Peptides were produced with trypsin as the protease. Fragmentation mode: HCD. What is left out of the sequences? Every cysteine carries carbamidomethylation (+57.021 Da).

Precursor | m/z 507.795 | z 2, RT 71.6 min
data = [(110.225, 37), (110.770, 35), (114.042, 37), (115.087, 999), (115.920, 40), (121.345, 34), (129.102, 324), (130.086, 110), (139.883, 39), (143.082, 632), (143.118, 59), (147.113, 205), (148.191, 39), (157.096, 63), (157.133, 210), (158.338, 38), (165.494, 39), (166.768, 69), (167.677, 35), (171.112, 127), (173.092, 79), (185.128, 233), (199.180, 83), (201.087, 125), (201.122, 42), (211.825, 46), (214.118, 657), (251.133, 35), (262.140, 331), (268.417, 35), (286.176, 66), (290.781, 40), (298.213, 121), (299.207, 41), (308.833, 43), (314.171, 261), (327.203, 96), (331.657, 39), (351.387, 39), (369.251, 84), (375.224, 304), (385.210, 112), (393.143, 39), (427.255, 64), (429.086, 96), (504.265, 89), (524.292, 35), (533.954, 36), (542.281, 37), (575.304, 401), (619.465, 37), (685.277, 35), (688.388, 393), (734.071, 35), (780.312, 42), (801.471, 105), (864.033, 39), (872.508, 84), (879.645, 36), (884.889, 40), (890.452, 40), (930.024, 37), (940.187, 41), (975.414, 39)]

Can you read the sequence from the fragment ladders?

Precursor neutral mass is 1013.575 Da (m/z 507.795, charge state 2+).

The y ions, taken from the C-terminus, build up from water plus a proton (19.018):
y1 147.113: +128.095 = K
y2 262.140: +115.027 = D
y3 375.224: +113.084 = L/I
y4 504.265: +129.041 = E
y5 575.304: +71.039 = A
y6 688.388: +113.084 = L/I
y7 801.471: +113.083 = L/I
y8 872.508: +71.037 = A
Step from the final y ion to the whole peptide (MH+): 142.07 = a mass that would fit A + A

b ladder as read from the N-terminus, with a proton (1.007) as the base:
b(n) 143.082: +142.075 = a mass that would fit A + A
b(n) 214.118: +71.036 = A
b(n) 327.203: +113.085 = L/I

From these steps alone: <142.075>ALLAELDK. I and L are not distinguished.

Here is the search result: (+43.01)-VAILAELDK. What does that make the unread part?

- (+43.01)-V: calculated 142.074, observed 142.075
Total: 1013.576 Da calculated, 1013.575 Da from the precursor.

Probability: 99%
Fragment matches:
y1: 147.11
y2: 262.14
y3: 375.22
y4: 504.27
y5: 575.30
y6: 688.39
y7: 801.47
y8: 872.51
b1: 143.08
b2: 214.12
b3: 327.20
y1-H2O: 129.10
y1-NH3: 130.09
a1: 115.09
a3: 299.21
internal-AI-CO: 157.13
internal-AE-CO: 173.09
internal-AI: 185.13
internal-AE: 201.09
internal-AIL: 298.21
internal-LAE: 314.17
internal-AILA: 369.25
internal-ILAE: 427.26